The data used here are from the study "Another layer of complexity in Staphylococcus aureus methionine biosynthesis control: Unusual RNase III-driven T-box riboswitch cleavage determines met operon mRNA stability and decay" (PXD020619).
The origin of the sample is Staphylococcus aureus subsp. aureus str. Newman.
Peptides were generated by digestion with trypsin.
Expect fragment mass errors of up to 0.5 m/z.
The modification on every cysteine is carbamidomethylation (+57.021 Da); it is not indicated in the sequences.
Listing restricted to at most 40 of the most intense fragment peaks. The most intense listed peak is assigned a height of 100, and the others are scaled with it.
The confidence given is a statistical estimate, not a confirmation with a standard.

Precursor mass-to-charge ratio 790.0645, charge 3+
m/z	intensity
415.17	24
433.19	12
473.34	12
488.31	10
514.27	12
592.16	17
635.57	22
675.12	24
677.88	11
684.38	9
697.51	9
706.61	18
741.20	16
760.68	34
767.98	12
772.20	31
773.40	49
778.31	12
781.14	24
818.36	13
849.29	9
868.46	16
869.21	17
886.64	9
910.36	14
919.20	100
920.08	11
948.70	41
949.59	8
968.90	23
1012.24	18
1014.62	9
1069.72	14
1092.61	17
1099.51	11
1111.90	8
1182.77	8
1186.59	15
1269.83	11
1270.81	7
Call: [Delta:H(2)C(2)]-FGDSVTTDHISPAGAIGKDTPAGK - strong, 90%
Modified residues: an acetaldehyde adduct on the N-terminus; Error: +0.4 ppm; Matched intensity: 74%; Backbone bonds with an ion: 13 of 23; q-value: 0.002; Species: Staphylococcus aureus; Neutral mass: 2367.172 Da
Assigned peaks:
- 473.34: y5
- 773.40: y8
- 886.64: y9
- 1014.62: y11
- 1182.77: y13
- 592.16: y13++
- 1269.83: y14
- 635.57: y14++
- 760.68: y16++
- 919.20: y19++
- 968.90: y20++
- 1012.24: y21++
- 675.12: y21+++
- 1069.72: y22++
- 433.19: b4
- 849.29: b8
- 1099.51: b10
- 1186.59: b11
- 677.88: b13++
- 706.61: b14++
- 948.70: b19++
- 1111.90: b23++
- 415.17: b4-H2O
- 514.27: b5-H2O
- 697.51: b14-H2O++
- 868.46: y18++ or y9-H2O
- 1270.81: y14 isotope